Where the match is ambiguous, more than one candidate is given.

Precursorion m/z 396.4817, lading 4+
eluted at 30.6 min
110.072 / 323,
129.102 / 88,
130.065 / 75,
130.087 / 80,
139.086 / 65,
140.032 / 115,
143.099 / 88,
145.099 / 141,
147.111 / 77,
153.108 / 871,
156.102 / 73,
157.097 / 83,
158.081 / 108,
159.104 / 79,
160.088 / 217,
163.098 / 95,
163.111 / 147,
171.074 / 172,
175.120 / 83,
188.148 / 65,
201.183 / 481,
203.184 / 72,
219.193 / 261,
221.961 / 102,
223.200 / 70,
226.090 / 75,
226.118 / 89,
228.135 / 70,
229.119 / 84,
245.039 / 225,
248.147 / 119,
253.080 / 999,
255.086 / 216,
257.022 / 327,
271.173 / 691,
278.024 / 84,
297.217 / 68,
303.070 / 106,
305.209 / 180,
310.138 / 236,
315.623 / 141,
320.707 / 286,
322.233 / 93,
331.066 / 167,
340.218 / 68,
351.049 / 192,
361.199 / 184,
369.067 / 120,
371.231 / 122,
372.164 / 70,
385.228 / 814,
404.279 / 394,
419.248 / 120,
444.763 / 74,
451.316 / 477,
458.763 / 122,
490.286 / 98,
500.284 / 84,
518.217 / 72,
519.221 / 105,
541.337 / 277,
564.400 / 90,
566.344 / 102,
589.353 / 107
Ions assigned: 451.32 [y(1)]; 566.34 [y(2)]; 404.28 [b(1)]; 541.34 [b(2)]; 271.17 [b(2)^2]; 320.71 [b(3)^2]; 385.23 [b(4)^2]; 458.76 [b(5)^2]; 500.28 [b(6)-18^2]; 110.07 [imm. H]; 305.21 [whole tag]
Best hit: [iTRAQ8plex]-VHVEFTDK[iTRAQ8plex] (prob. 99%)
Mods: an iTRAQ 8-plex tag on the N-terminus and an iTRAQ 8-plex tag on K8 | Formula: C58[13C]14H115N17[15N]2O20 | Backbone bonds with an ion: 7 of 7 | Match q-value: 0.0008 | Neutral mass: 1581.898 Da | Order not fixed by the main ion series: none

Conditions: Organism(s): Penaeus vannamei. Sample details: material: hepatopancreas; treatment: white spot syndrome virus infection; time: 12 h post infection. Proteins were proteolysed with trypsin. MS/MS acquired on Q Exactive HF.